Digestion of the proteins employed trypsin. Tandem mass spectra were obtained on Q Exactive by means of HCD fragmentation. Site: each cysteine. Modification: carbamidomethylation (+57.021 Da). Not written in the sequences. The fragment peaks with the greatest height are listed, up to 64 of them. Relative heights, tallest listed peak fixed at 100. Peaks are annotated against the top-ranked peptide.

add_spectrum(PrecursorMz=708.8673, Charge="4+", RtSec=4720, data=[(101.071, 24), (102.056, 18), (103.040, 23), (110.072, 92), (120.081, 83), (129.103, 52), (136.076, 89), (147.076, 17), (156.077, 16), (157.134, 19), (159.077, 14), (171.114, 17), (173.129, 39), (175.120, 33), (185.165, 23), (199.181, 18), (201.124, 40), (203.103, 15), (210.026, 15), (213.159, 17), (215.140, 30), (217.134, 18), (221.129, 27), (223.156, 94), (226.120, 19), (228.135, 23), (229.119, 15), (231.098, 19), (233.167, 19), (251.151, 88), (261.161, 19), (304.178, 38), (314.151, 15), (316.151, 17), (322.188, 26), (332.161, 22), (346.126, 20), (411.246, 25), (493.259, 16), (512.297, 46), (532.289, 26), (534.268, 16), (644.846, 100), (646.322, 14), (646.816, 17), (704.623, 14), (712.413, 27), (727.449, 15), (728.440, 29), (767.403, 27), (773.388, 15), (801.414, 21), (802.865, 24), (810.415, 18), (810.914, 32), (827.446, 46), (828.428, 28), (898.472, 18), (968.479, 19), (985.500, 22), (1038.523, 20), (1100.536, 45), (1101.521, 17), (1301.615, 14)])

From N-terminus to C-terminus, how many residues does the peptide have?
Its length is 25 residues.

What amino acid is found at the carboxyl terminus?
Arginine [R].

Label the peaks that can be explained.
imm Q = 101.07, imm H = 110.07, imm F = 120.08, imm Y = 136.08, int SA = 159.08, int SI-CO = 173.13, y1 = 175.12, int SI = 201.12, int LT = 215.14, a2 = 223.16, int PQ = 226.12, int ID = 229.12, b2 = 251.15, b3-H2O = 304.18, int PFS-H2O = 314.15, int SID = 316.15, b3 = 322.19, int PFS = 332.16, y3 = 411.25, y9^2 = 493.26, y4 = 512.30, b9^2 = 532.29, b5 = 534.27, b11^2 = 644.85, precursor-NH3^4 = 704.62, y6 = 712.41, b14-H2O^2 = 801.41, b14^2 = 810.42, b14^2+i = 810.91, y7 = 827.45, y8 = 898.47, y9-NH3 = 968.48, y9 = 985.50, y10 = 1100.54

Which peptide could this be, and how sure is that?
{"HIAPDYRPLPQPFSIDSADSLTHVR": "secure, 99%"}

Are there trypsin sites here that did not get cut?
No missed cleavages.